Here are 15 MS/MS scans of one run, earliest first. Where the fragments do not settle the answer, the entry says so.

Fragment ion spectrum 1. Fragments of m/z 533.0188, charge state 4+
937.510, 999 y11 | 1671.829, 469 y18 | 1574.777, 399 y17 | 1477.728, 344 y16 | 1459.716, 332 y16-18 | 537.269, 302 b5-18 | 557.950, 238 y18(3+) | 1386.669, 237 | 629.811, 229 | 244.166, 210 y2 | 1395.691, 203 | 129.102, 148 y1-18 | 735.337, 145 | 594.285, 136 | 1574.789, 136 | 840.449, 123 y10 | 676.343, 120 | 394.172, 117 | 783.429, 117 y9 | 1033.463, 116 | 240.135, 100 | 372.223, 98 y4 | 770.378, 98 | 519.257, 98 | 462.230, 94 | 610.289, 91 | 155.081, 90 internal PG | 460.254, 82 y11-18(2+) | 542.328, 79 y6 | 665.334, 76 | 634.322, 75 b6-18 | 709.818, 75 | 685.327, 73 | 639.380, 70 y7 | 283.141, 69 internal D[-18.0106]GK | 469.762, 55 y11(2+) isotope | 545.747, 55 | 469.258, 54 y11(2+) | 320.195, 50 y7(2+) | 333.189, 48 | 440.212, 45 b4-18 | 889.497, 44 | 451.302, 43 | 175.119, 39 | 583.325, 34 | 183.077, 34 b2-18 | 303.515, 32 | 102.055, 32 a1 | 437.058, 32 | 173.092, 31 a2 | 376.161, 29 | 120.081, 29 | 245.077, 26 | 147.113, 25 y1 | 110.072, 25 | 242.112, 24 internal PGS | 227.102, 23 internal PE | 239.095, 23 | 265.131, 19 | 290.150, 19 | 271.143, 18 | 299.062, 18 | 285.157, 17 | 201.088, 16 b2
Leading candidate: EAEKPPEED[-18.0106]GKPGSGPGLGAPK
Estimated probability: 0.50
Runners-up: EAE[-18.0106]KPPEEDGKPGSGPGLGAPK (confidence 0.15); EAEKPPE[-18.0106]EDGKPGSGPGLGAPK (confidence 0.10); EAEKPPEE[-18.0106]DGKPGSGPGLGAPK (confidence 0.10)
The doubt is over which residue is modified.
Source protein: Eukaryotic translation initiation factor 3 subunit G (CHLRE_06g269450v5, A0A2K3DN75); Protein's organism: Chlamydomonas reinhardtii

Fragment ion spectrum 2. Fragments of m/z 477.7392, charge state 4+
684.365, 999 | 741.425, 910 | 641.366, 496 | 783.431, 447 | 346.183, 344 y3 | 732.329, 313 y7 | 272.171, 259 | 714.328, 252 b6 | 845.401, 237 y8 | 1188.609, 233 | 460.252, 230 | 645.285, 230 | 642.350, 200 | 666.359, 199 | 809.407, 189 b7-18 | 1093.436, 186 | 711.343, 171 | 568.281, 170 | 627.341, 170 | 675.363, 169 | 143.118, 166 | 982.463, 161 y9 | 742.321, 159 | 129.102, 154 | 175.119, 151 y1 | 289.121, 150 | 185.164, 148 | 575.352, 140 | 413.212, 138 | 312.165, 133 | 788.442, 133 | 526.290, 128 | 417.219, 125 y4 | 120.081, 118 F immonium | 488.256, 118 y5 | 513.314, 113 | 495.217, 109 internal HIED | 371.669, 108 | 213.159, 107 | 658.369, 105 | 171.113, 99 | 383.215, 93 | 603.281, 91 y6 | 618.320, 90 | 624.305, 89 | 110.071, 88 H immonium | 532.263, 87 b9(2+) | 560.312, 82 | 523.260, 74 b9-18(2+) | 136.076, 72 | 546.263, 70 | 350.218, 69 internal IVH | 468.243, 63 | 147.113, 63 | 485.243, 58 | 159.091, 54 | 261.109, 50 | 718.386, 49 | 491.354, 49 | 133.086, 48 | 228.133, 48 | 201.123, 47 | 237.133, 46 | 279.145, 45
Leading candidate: [+27.9949]-HKGSFEIVHIEDAAGNR
Estimated probability: 0.75
Runners-up: nothing close

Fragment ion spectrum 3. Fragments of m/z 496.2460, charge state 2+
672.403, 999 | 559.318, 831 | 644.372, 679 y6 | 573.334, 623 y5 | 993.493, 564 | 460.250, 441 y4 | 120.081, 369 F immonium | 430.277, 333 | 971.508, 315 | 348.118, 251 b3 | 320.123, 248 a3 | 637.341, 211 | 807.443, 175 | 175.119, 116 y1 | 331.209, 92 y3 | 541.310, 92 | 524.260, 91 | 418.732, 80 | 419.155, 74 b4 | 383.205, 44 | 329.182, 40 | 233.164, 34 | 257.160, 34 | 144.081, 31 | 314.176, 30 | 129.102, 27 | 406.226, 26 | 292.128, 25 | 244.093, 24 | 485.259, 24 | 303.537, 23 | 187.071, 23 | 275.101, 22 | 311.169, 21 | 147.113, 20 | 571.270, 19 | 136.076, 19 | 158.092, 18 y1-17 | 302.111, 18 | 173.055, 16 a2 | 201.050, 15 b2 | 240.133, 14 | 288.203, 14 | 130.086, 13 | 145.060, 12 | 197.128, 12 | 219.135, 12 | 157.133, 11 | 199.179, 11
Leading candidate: [+27.9949]-GDFAIEVGR
Estimated probability: 0.80
Runners-up: nothing close

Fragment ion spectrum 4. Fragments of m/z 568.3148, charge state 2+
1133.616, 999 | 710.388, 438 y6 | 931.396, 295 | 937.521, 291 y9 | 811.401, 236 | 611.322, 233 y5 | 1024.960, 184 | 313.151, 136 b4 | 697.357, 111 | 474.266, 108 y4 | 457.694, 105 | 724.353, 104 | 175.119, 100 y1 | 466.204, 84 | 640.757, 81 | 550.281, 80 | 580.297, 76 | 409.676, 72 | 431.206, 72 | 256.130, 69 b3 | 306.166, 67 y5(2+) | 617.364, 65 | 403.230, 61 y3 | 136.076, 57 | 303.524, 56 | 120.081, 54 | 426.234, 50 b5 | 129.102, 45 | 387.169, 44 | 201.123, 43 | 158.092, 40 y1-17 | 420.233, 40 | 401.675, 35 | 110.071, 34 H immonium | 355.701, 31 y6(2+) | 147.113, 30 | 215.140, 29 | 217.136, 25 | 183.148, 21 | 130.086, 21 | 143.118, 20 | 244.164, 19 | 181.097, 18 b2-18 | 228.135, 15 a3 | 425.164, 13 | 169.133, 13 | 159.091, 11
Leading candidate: [+27.9949]-VAGGIVHALDR
Estimated probability: 0.90
Runners-up: nothing close
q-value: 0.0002; Source protein: Coatomer subunit alpha (CHLRE_13g565850v5, A0A2K3CZA0); Protein's organism: Chlamydomonas reinhardtii; Stretches of unproven order: V1-A2, L9-D10

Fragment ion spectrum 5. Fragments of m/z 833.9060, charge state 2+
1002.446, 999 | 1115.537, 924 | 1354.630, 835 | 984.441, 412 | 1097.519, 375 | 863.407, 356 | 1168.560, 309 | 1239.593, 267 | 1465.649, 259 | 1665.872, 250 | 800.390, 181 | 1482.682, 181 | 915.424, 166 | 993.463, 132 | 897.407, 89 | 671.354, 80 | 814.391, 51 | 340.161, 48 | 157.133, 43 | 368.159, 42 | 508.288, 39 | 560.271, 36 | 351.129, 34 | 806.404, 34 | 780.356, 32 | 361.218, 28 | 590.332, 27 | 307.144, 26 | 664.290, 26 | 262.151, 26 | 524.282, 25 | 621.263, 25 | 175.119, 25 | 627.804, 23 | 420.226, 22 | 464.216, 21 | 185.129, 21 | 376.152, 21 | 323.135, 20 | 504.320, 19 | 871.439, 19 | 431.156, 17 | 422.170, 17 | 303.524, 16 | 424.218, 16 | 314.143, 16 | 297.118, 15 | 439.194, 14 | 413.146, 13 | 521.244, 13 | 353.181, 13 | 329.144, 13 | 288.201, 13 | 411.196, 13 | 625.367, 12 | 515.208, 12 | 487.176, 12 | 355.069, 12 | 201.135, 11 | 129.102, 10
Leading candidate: no confident match

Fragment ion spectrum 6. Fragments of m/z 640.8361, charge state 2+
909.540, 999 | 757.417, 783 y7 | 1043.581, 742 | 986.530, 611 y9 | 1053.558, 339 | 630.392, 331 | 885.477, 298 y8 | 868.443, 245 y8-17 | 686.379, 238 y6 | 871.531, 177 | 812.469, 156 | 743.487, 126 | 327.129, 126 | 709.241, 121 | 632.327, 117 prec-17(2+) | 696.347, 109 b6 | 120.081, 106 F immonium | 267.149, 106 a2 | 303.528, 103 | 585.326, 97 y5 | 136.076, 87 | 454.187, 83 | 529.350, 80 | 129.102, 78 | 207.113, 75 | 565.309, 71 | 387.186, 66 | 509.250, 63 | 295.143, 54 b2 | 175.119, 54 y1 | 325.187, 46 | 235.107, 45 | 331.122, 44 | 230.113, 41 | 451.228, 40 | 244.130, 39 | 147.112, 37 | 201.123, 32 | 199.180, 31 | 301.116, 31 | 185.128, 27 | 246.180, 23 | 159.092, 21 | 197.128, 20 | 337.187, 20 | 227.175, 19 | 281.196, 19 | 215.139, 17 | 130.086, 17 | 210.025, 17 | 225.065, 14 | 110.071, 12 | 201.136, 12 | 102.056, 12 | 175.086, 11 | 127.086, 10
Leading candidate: FFTQATD[-18.0106]IISR
Estimated probability: 0.65
Runners-up: FFTQATDIIS[-18.0106]R (confidence 0.20)
The doubt is over which residue is modified.
Source protein: Photosystem I reaction center subunit VI, chloroplastic (PSAH, P13352); Protein's organism: Chlamydomonas reinhardtii

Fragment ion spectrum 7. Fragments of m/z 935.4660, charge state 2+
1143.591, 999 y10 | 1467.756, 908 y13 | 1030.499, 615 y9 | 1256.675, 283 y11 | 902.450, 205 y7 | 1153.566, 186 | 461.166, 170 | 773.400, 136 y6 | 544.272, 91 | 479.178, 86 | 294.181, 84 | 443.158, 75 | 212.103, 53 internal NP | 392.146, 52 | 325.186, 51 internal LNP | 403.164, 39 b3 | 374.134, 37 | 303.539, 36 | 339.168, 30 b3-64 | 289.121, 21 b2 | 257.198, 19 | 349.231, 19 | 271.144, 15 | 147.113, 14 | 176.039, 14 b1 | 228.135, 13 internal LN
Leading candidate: [+27.9949]-M[+15.9949]LNPNIIGAEHYNIAR
Estimated probability: 0.90
Runners-up: nothing close
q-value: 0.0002; Source protein: ATP synthase subunit beta, mitochondrial (ATP2, P38482); Protein's organism: Chlamydomonas reinhardtii; Stretches of unproven order: P4-N5, G8-A9, H11-R16

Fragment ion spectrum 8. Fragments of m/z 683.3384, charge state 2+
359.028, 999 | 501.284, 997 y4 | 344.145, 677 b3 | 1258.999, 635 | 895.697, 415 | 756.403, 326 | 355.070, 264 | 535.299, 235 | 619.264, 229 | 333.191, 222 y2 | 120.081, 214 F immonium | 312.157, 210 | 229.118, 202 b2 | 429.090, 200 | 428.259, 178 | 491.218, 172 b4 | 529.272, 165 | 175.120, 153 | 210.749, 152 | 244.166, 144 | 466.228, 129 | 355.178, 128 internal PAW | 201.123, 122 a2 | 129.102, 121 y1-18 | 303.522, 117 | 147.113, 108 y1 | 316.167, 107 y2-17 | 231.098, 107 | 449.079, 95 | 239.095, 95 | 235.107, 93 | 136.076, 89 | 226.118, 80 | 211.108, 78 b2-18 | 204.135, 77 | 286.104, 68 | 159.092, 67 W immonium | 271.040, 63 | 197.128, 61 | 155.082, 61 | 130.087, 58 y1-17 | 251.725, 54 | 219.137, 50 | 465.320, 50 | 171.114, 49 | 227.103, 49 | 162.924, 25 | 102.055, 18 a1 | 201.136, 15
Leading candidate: [+27.9949]-TVDFATTTPAWK
Estimated probability: 0.90
Runners-up: nothing close
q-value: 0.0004; Stretches of unproven order: T1-V2, A5-T8, P9-A10

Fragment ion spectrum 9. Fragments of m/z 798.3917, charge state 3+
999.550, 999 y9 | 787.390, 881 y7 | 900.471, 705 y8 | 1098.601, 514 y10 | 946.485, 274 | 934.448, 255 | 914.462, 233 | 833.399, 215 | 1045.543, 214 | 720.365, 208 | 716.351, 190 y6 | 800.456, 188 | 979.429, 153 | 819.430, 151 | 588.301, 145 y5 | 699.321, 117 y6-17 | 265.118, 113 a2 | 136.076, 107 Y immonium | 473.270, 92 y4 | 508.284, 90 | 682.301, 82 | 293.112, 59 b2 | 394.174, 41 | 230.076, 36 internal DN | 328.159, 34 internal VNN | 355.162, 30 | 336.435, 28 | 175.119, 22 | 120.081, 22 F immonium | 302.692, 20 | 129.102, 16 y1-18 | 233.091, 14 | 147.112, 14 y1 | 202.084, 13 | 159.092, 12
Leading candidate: YEDNFDAVNNLVVIAQDTD[-18.0106]KK
Estimated probability: 0.30
Runners-up: YEDNFDAVNNLVVIAQDT[-18.0106]DKK (confidence 0.05)
The doubt is over which residue is modified.

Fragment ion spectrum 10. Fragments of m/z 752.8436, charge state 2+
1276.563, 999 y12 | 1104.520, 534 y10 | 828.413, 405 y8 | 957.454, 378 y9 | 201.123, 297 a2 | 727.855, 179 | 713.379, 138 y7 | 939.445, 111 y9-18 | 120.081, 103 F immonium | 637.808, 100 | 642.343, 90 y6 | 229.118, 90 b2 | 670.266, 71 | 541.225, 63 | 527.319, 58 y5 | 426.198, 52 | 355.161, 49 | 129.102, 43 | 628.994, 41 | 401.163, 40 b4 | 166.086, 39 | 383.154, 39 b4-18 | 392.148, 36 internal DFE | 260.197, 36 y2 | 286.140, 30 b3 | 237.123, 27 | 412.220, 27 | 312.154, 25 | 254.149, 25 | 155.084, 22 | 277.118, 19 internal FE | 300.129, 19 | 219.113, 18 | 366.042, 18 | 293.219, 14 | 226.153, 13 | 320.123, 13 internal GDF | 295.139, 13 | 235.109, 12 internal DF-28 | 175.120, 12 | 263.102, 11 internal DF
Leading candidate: DLGDFEDADD[-18.0106]GLKL
Estimated probability: 0.80
Runners-up: DLGDFEDAD[-18.0106]DGLKL (confidence 0.05)
The doubt is over which residue is modified.
Source protein: Photosystem II reaction center W protein, chloroplastic (psbW, Q9SPI9); Protein's organism: Chlamydomonas reinhardtii

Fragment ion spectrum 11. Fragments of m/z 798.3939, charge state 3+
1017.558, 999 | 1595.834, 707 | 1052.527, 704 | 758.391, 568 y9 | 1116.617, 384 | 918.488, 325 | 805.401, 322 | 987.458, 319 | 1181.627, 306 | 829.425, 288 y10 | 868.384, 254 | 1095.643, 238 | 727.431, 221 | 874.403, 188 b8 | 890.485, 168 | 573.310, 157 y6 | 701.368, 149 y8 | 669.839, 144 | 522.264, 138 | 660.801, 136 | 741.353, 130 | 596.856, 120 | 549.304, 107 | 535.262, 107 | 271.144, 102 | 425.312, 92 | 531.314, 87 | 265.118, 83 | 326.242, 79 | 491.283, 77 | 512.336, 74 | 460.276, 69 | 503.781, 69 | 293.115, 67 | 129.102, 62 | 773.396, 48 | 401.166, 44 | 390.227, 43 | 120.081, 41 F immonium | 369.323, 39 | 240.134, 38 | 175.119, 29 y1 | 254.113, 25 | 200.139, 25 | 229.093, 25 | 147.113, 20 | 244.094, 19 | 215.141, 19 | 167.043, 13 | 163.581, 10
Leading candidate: LDGQAM[+15.9949]EILFAEEVAGGAGGGVQR picked at isotope +2
Estimated probability: 0.90
Runners-up: nothing close
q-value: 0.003; Source protein: RRM domain-containing protein (CHLRE_10g462250v5, A0A2K3DBZ4); Protein's organism: Chlamydomonas reinhardtii; Stretches of unproven order: L1-I8, L9-V14, G17-A18, G19-Q23

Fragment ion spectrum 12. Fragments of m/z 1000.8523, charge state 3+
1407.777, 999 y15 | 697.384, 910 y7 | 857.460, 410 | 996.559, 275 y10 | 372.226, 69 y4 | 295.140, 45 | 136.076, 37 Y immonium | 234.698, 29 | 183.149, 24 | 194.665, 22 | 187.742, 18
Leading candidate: VLDYVAYGNDSANPLPAGSVSLVPLDGPAK picked at isotope +1
Estimated probability: 0.60
Runners-up: nothing close

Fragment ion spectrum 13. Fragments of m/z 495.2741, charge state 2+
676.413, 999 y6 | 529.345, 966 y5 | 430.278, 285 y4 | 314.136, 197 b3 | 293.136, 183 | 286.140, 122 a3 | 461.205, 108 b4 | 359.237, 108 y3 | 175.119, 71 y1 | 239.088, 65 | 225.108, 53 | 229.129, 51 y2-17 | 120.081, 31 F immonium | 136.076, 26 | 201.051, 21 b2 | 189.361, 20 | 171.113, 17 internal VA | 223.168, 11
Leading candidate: [+27.9949]-GDLFVALAR
Estimated probability: 0.90
Runners-up: nothing close
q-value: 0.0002; Source protein: Uncharacterized protein (CHLRE_07g338050v5, A8JCE9); Protein's organism: Chlamydomonas reinhardtii; Stretches of unproven order: G1-D2, L7-A8

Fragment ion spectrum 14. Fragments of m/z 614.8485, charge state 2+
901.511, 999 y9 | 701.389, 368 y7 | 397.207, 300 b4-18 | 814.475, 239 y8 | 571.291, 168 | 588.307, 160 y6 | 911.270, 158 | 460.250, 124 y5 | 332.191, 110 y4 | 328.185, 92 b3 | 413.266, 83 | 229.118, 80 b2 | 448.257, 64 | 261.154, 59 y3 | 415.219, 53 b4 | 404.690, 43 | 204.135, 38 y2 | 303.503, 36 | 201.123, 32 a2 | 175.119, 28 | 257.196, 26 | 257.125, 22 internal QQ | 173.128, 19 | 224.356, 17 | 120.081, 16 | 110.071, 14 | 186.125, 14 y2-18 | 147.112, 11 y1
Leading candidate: [+27.9949]-SLVSLIQQAGGK
Estimated probability: 0.90
Runners-up: nothing close
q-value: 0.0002; Source protein: acetylglutamate kinase (CHLRE_01g015000v5, A8HPI1); Protein's organism: Chlamydomonas reinhardtii; Stretches of unproven order: S1-L2

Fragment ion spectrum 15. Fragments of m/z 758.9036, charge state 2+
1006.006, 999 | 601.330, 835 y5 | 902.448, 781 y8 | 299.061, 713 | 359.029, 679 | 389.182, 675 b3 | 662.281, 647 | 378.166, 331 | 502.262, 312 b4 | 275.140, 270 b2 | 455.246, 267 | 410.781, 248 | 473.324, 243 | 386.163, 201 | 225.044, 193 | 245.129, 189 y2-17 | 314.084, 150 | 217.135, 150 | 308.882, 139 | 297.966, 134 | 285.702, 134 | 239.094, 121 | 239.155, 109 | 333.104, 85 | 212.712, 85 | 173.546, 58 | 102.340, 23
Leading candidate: [+27.9949]-FVNLLVSDPEISR
Estimated probability: 0.40
Runners-up: nothing close

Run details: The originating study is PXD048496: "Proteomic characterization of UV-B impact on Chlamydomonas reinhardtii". Taxonomy: Chlamydomonas reinhardtii. Sample details: material: cells, membrane-enriched pellet; treatment: control (UV-B blocked); time: 16 h; medium: High Salt Medium. The digesting enzyme was trypsin. The peptides were measured on Q Exactive HF.